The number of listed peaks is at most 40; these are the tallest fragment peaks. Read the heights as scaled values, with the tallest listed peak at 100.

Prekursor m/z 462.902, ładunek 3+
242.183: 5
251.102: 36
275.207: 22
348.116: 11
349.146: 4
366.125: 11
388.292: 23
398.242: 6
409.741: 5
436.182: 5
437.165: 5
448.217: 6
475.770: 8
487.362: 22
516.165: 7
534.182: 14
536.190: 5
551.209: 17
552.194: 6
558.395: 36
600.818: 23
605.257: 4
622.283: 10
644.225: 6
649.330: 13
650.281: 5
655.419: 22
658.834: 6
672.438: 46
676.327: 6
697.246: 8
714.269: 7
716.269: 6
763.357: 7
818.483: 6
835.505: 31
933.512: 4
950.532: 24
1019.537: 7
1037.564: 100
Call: ADYSDYNAVIKK [0.99]
PTMs: none | Chemical formula: C62H95N15O21 | Calculated mass: 1385.6827 Da | Backbone bonds with an ion: 9 of 11 | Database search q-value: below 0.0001 | Protein match: Uncharacterized protein (BKM63_12615, A0A1J7BRP7) | Residues: 149-160
Peak assignments:
| m/z | ion |
|---|---|
| 251.102 | internal YS |
| 275.207 | y2 |
| 388.292 | y3 |
| 398.242 | internal NAVI |
| 409.741 | y7-NH3++ |
| 437.165 | b4 |
| 448.217 | internal YNAV |
| 475.770 | y8++ |
| 487.362 | y4 |
| 534.182 | b5-H2O |
| 552.194 | b5 |
| 558.395 | y5 |
| 600.818 | y10++ |
| 649.330 | y11-H2O++ |
| 655.419 | y6-NH3 |
| 672.438 | y6 |
| 697.246 | b6-H2O |
| 818.483 | y7-NH3 |
| 835.505 | y7 |
| 933.512 | y8-NH3 |
| 950.532 | y8 |
| 1037.564 | y9 |

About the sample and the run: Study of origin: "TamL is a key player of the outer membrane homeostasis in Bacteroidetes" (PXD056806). Species: Flavobacterium johnsoniae. Sample conditions: medium: CYE medium. Enzyme: trypsin. Spectra were acquired on timsTOF Pro.